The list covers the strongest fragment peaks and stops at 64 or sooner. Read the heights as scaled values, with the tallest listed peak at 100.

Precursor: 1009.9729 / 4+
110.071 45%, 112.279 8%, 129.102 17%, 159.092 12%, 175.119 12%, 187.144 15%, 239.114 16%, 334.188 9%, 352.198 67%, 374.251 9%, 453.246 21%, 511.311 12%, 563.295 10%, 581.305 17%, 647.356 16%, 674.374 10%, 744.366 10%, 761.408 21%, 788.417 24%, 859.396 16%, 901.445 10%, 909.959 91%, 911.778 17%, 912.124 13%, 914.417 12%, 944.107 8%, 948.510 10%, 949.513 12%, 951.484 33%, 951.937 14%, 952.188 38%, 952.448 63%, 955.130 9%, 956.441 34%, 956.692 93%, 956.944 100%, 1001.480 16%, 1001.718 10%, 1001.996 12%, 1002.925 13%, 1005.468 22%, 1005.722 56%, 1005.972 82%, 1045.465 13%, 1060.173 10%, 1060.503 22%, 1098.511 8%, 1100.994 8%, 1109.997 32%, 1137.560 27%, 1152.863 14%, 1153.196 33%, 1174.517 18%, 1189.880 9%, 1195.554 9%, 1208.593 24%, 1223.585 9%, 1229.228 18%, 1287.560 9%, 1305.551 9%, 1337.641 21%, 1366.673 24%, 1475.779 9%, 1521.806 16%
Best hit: TLHTQYDWEMPEWVRMDPQQKEAWYNYHKAR (confident)
Calculated monoisotopic mass: 4035.8573 Da | Backbone bonds with an ion: 19 of 30 | From protein: Sulfatase (Amuc_1033, B2UQX4) | Position in protein: 297-327 | Order taken from the database: T1-L2, P11-D17, P18-K21, K29-A30
Peak assignments:
mz,ion
110.07,imm(H)
159.09,imm(W)
175.12,y1
187.14,a2
239.11,internal-HT
334.19,b3-H2O
352.20,b3
374.25,y3
453.25,b4
511.31,y4
563.30,b5-H2O
581.31,b5
674.37,y5
744.37,b6
788.42,y6
859.40,b7
901.45,y14-NH3(2+)
909.96,y14(2+)
951.48,y7
955.13,y22(3+)
956.44,y29(4+)
956.69,y29(4+)+i
956.94,y29(4+)+2i
1005.47,precursor-H2O(4+)
1005.72,precursor-NH3(4+)
1005.97,precursor-NH3(4+)+i
1045.47,b8
1060.17,y24(3+)
1060.50,y24(3+)+i
1098.51,y25(3+)
1100.99,b17-H2O(2+)
1110.00,b17(2+)
1137.56,y8
1152.86,y26(3+)
1153.20,y26(3+)+i
1174.52,b9
1195.55,y27(3+)
1208.59,y9
1229.23,y28(3+)
1287.56,b10-H2O
1305.55,b10
1337.64,y10
1366.67,y21(2+)

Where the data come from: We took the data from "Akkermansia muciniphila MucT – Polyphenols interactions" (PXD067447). The sample originates from Akkermansia muciniphila ATCC BAA-835. The digestion used trypsin. Fragmentation by HCD; spectra measured on Orbitrap Exploris 480.